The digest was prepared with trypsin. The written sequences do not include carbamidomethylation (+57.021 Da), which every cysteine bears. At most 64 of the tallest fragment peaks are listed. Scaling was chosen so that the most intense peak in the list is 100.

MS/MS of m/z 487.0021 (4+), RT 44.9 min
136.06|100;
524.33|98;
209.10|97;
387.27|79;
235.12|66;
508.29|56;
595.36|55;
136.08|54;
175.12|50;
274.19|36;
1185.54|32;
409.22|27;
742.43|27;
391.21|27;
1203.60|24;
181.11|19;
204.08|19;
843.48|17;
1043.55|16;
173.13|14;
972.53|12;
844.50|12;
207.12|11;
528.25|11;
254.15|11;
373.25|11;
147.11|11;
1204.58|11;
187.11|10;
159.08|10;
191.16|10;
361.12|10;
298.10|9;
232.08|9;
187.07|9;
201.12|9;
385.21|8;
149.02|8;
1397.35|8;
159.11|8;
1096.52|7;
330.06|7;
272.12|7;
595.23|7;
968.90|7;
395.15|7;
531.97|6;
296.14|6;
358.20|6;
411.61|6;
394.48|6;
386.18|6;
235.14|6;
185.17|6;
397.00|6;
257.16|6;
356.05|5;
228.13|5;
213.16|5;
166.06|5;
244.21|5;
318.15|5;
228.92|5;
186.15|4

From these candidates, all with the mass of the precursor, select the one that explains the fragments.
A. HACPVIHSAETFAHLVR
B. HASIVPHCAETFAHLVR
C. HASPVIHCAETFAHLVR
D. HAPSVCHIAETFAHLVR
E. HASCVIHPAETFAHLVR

Answer: B

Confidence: 99%
Matched peaks:
internal-AS 159.08
internal-SI-CO 173.13
y1 175.12
a2 181.11
internal-IV-CO 185.17
internal-SI 201.12
internal-CA-CO 204.08
internal-PH-CO 207.12
b2 209.10
internal-IV 213.16
internal-CA 232.08
internal-PH 235.12
y2-NH3 257.16
y2 274.19
b3 296.14
internal-HC 298.10
internal-CAE 361.12
y3 387.27
b4-H2O 391.21
internal-PHC 395.15
b4 409.22
b5 508.29
y4 524.33
internal-PHCAE 595.23
y5 595.36
y6 742.43
y7 843.48
y8 972.53
y9 1043.55
b11-H2O 1185.54
y10 1203.60